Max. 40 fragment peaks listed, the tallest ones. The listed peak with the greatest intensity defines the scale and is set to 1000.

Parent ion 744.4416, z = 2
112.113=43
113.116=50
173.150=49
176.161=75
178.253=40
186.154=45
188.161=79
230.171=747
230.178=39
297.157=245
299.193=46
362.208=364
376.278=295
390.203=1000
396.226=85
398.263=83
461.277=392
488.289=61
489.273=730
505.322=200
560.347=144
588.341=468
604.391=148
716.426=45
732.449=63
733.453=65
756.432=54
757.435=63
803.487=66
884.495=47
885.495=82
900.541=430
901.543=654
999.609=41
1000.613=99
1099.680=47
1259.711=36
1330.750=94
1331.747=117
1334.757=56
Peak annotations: y1 +K[TMT6plex] (376.278) | y2 +E (505.322) | y3 +V (604.391) | y4 +Q (732.449) | y5 +A (803.487) | y6 +P (900.541) | y7 +V (999.609) | b1 +[TMT6plex]-C[Carbamidomethyl] (390.203) | b2 +V (489.273) | b3 +V (588.341) | b5 +PA (756.432) | b6 +Q (884.495) | a1 (362.208) | a2 (461.277) | a3 (560.347) | int. PAQ (297.157) | int. VPAQ (396.226) | whole tag (230.171)
Sequences that fit: {"[TMT6plex]-C[Carbamidomethyl]VVPAQVEK[TMT6plex]": "99%"}
Elemental formula: C60[13C]8H116N14[15N]2O18S
Theoretical neutral mass: 1486.8583 Da
Precursor mass error: +6.9 ppm
Intensity explained: 74%
Bond coverage: 8 of 8
Protein's organism: Desulfitobacterium hafniense

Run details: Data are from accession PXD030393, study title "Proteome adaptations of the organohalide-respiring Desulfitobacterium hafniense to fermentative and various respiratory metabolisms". Material from Desulfitobacterium hafniense DCB-2 was analysed. The sample: strain: DCB-2; material: cells; extract: OFF-Gel peptide fraction; fraction: 07. Protein digestion was performed with trypsin. The instrument was Orbitrap Fusion Lumos, and the fragmentation method was HCD.